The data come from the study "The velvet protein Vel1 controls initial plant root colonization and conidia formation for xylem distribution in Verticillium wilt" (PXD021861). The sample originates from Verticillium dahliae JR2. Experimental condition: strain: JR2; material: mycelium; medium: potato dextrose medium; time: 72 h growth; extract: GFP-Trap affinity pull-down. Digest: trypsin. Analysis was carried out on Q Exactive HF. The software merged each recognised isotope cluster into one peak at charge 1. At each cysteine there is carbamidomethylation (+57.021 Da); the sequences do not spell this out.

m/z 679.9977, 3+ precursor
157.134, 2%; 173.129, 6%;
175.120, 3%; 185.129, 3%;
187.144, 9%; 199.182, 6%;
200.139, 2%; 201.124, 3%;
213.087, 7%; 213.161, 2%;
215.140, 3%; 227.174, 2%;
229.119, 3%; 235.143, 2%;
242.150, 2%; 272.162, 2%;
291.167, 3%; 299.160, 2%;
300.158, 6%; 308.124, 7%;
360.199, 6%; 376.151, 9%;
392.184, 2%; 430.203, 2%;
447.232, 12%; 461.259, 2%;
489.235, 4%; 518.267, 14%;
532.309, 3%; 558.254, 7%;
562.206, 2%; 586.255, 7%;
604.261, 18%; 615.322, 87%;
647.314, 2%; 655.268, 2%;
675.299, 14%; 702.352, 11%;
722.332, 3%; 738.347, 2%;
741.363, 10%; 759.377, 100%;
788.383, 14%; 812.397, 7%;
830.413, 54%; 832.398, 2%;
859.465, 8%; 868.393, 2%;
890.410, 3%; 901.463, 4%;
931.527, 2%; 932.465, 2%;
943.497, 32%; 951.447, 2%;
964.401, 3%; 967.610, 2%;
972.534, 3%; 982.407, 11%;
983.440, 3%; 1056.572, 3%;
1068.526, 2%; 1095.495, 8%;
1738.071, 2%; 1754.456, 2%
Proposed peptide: SGYPDYLDAILAGSPASGGAR
Probability correct: 0.99
Not ruled out: nothing close
Mods: none
Calculated monoisotopic mass: 2036.9803 Da
Mass error: -4.4 ppm
Matched intensity: 80%
Bonds covered: 11 of 20
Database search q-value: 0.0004
Neutral mass: 2036.971 Da
Order not fixed by the main ion series: S1-Y3, P4-A9, G18-A20
Interpreted peaks:
- 157.134: internal AI-CO
- 175.120: y1
- 185.129: internal AI
- 199.182: internal IL-CO
- 201.124: internal LD-CO
- 213.087: internal PD
- 227.174: internal IL
- 229.119: internal LD
- 242.150: internal LAG
- 299.160: y7-H2O^2+
- 300.158: internal LDA
- 308.124: b3
- 360.199: y4
- 376.151: internal YPD
- 392.184: internal DYL
- 430.203: y5-NH3
- 447.232: y5
- 489.235: internal PDYL
- 518.267: y6
- 604.261: internal PDYLD
- 615.322: y7
- 675.299: internal PDYLDA
- 702.352: y8
- 741.363: y9-H2O
- 759.377: y9
- 812.397: y10-H2O
- 830.413: y10
- 943.497: y11
- 964.401: b9-H2O
- 982.407: b9
- 1056.572: y12
- 1095.495: b10